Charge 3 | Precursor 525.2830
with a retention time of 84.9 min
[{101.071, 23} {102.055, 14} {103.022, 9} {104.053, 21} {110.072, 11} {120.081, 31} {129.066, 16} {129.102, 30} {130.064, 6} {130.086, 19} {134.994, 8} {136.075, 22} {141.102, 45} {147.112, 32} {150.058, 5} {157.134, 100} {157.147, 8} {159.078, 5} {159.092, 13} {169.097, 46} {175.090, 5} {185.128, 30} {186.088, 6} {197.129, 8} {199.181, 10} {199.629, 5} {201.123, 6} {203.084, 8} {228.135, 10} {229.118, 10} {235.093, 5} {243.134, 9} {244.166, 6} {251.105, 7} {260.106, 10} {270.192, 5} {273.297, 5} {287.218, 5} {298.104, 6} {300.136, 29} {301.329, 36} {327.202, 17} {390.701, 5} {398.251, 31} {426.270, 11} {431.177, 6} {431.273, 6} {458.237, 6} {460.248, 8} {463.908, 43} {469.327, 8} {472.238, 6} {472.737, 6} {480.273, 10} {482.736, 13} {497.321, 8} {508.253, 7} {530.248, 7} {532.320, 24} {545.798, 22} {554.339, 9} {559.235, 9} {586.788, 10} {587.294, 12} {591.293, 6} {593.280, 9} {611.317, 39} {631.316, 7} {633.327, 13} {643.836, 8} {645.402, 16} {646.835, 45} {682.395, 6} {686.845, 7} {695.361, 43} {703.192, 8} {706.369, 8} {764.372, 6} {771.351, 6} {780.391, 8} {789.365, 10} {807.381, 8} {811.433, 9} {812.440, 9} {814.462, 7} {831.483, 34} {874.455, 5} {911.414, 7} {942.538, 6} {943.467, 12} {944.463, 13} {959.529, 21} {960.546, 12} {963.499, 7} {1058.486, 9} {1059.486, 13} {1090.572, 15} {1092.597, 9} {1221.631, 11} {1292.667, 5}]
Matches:
* ALPAMMQWIRTQK (prob. 99%)
Modifications: none | Calculated monoisotopic mass: 1572.8269 Da | Explained intensity: 47% | Cleavages seen: 9 of 12 | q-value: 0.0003 | Organism: Mus musculus | Precursor neutral mass: 1572.827 Da
Peaks accounted for: 157.134 -> a_2, 646.835 -> y_10^2, 463.908 -> y_11^3, 695.361 -> y_11^2, 611.317 -> y_9^2, 831.483 -> y_6, 147.112 -> y_1, 129.102 -> y_1-H2O, 185.128 -> b_2, 300.136 -> int(PAM), 532.320 -> y_4, 101.071 -> immonium Q, 545.798 -> y_8^2, 959.529 -> y_7, 104.053 -> immonium M, 130.086 -> y_1-NH3, 645.402 -> y_5, 1090.572 -> y_8, 159.092 -> immonium W, 1221.631 -> y_9, 480.273 -> y_7^2, 559.235 -> int(PAMMQ), 911.414 -> b_8-H2O, 814.462 -> y_6-NH3, 686.845 -> y_11-NH3^2, 591.293 -> b_10-NH3^2, 431.177 -> int(PAMM), 1292.667 -> y_10

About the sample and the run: The sample was taken from Mus musculus. Label-free total protein approach proteomics comparing young (1 month) and aged (22 month) mouse brains. Hippocampus, frontal cortex and cerebellum from five animals per age group were analysed to assess age-related changes in energy metabolism and neurotransmission proteins. Experimental condition: strain: C57BL/10J; extract: SDS lysate, MED FASP LysC and trypsin digest. Digestion was done with trypsin. The mass spectrometer used was Q Exactive HF, with HCD as the fragmentation method.